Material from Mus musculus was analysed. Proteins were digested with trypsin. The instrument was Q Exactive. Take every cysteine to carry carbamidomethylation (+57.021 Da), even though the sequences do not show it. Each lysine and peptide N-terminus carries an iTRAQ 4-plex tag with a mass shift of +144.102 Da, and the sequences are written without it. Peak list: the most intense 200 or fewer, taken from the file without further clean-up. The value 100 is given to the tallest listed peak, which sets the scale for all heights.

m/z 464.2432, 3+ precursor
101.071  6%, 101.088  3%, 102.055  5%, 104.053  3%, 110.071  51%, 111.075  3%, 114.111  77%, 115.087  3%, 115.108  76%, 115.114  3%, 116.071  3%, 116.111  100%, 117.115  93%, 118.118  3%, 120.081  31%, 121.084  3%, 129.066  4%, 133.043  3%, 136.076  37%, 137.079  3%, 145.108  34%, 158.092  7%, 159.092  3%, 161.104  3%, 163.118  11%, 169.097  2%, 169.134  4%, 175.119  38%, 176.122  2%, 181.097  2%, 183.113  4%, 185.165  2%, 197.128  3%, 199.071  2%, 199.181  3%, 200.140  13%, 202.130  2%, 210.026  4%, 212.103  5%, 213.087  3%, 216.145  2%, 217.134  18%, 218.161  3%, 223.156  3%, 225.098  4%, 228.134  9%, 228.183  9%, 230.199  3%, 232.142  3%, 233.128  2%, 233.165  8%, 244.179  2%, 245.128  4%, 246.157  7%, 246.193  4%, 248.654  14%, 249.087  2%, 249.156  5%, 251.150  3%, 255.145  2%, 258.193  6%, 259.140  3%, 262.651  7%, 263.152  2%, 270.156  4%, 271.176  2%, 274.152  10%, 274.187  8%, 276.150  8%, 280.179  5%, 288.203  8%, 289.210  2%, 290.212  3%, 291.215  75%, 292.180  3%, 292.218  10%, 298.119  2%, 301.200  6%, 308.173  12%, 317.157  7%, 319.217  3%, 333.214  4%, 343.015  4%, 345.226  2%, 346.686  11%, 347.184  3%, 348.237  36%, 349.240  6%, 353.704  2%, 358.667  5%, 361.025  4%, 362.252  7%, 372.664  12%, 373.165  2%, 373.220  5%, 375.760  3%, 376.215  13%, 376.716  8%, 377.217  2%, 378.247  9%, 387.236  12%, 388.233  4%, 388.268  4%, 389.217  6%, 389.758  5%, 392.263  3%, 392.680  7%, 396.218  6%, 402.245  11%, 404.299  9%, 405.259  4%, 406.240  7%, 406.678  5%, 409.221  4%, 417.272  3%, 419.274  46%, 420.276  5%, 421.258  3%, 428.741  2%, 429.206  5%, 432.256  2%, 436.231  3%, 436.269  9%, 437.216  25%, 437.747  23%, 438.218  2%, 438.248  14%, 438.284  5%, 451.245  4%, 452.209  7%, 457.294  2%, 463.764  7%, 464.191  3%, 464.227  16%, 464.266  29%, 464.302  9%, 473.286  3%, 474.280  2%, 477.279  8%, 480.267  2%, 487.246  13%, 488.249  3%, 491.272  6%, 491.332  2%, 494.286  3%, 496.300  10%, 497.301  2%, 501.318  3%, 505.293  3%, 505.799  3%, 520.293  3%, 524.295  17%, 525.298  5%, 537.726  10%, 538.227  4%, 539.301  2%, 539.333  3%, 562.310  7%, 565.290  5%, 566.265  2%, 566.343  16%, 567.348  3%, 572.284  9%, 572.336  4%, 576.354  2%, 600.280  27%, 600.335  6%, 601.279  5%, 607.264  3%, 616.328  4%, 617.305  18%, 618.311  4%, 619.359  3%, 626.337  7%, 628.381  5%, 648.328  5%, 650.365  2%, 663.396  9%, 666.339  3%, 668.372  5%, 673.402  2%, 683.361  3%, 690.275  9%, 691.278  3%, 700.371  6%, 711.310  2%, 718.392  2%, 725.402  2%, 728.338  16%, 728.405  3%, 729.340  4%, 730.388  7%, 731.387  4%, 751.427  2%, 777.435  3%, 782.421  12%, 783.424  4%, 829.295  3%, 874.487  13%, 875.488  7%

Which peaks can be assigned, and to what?
mz,ion
291.215,y1
348.237,y2
419.274,y3
566.343,y4
663.396,y5
308.173,b1
437.216,b2
600.280,b3
728.338,b4
274.187,y1-17
402.245,y3-17
711.310,b4-17
280.179,a1
409.221,a2
572.284,a3
101.071,imm. Q
102.055,imm. E
120.081,imm. F
136.076,imm. Y
145.108,whole tag
114.111,reporter
115.108,reporter
115.114,reporter
116.111,reporter
117.115,reporter
118.118,reporter isotope
121.084,imm. F isotope
137.079,imm. Y isotope
292.218,y1 isotope
349.240,y2 isotope
420.276,y3 isotope
438.218,b2 isotope
567.348,y4 isotope
601.279,b3 isotope
729.340,b4 isotope

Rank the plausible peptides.
YEYQPFAGK 90%

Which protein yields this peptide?
WD repeat-containing protein 1 (Wdr1, O88342), residues 96 to 104.

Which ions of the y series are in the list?
y1, y2, y3, y4 and y5.

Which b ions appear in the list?
b1, b2, b3 and b4.